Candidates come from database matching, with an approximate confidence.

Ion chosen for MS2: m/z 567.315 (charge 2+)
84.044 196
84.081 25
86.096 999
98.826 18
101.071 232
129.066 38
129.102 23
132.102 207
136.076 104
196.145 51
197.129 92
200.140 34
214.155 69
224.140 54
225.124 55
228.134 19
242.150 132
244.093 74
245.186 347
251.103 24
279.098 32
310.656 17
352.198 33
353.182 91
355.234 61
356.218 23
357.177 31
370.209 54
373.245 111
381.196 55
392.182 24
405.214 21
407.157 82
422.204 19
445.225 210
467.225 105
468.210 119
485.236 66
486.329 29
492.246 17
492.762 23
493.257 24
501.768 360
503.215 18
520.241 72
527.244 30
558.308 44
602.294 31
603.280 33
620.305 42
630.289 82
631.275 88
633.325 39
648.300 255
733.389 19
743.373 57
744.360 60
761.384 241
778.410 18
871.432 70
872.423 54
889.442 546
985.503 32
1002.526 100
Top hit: QLQDYIQLL (99%)
Modifications: none | Molecular formula: C52H84N12O16 | Matched intensity: 81% | Backbone bonds with an ion: 7 of 8 | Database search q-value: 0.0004 | Protein match: Nuclear pore complex protein Nup160 (NUP160, Q12769) | Location: 890-898 | Organism: Homo sapiens | Observed mass: 1132.615 Da | Order not fixed by the main ion series: Q1-L2
Peak labels: 84.044 is Imm-Q-17; 86.096 is Imm-L/I; 101.071 is a1; 132.102 is y1; 136.076 is Imm-Y; 214.155 is a2; 224.140 is b2-18; 225.124 is b2-17; 242.150 is b2; 244.093 is internal QD; 245.186 is y2; 251.103 is internal DY-28; 279.098 is internal DY; 352.198 is b3-18; 353.182 is b3-17; 355.234 is y3-18; 356.218 is y3-17; 357.177 is internal LQD; 370.209 is b3; 373.245 is y3; 392.182 is internal DYI; 405.214 is internal YIQ; 407.157 is internal QDY; 467.225 is b4-18; 468.210 is b4-17; 485.236 is b4; 486.329 is y4; 520.241 is internal LQDY; 558.308 is p-18^2+; 620.305 is a5; 630.289 is b5-18; 631.275 is b5-17; 648.300 is b5; 733.389 is a6; 743.373 is b6-18; 744.360 is b6-17; 761.384 is b6; 871.432 is b7-18; 872.423 is b7-17; 889.442 is b7; 985.503 is b8-17; 1002.526 is b8

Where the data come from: Sample organism: Homo sapiens. Sample details: run type: fraction series; strain: SK-N-MC expressing HLA-A*02:01; material: cells; health: Ewing sarcoma; treatment: interferon gamma; dose: 100 IU/mL; time: 24 h; extract: HLA class I peptides (bb7.2 immunoprecipitation); fraction: 4. The workflow contained no protease digestion step. Mass spectrometer Orbitrap Fusion, fragmentation HCD.